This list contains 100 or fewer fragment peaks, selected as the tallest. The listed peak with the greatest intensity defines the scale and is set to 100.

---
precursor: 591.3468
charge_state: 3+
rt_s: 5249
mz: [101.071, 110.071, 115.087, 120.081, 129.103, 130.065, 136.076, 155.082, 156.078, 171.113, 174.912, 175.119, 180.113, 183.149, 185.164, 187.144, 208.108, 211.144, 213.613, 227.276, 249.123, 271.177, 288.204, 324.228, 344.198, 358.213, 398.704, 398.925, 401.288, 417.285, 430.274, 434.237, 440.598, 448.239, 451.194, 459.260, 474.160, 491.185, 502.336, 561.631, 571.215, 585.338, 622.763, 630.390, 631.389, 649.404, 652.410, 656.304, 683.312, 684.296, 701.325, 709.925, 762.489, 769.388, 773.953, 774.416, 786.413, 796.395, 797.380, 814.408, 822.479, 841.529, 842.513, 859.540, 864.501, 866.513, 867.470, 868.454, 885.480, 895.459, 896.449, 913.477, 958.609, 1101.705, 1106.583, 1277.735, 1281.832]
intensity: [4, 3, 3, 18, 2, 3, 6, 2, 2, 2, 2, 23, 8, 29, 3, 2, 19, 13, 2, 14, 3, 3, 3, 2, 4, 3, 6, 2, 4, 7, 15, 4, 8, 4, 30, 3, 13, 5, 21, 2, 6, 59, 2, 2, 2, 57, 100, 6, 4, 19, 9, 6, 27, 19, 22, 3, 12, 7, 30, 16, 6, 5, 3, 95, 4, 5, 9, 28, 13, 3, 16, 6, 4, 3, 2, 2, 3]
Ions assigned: a1 101.07, immonium F 120.08, y1 175.12, internal PL-CO 183.15, b2-H2O 208.11, internal PL 211.14, internal FT 249.12, y2-NH3 271.18, y2 288.20, internal PLL 324.23, internal PLF 358.21, y3 401.29, y7(2+) 430.27, internal PLFT 459.26, b4-NH3 474.16, b4 491.19, y4 502.34, b5-NH3 571.22, p-H2O(3+) 585.34, y5-H2O 631.39, y5 649.40, b6-H2O 683.31, b6-NH3 684.30, b6 701.33, y12(2+) 709.93, y6 762.49, y13(2+) 773.95, a7 786.41, b7-H2O 796.40, b7-NH3 797.38, b7 814.41, y14(2+) 822.48, y7-H2O 841.53, y7-NH3 842.51, y7 859.54, a8 885.48, b8-H2O 895.46, b8-NH3 896.45, b8 913.48, y8 958.61, b10-NH3 1106.58, y11 1281.83
Rank 1: QPQDPLLVPLFTLIR, carrying a sodium ion in place of a proton (+21.982 Da) at an undetermined site, high, 90%

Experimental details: Digestion enzyme: trypsin. These are HCD spectra.